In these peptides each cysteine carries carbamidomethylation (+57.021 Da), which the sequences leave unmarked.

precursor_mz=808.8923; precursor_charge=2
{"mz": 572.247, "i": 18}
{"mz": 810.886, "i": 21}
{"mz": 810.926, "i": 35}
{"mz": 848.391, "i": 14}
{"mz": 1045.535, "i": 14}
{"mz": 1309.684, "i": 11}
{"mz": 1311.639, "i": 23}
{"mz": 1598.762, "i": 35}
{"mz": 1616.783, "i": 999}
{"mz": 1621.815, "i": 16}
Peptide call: ASFHELYNMYK[hydroxyisobutyryl]K (confidence 0.35)
Fragment ions:
572.247,b5+
848.391,b7+
1045.535,y7+
1311.639,y9+
1616.783,p+

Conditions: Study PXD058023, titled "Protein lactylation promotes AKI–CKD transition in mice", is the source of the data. Sample species: Mus musculus. Experimental condition: material: kidney. Enzyme used for proteolysis: trypsin. Spectra were acquired on timsTOF Pro. Peaks come from MaxQuant's processed lists, in which most multiply charged fragments are given as 1+.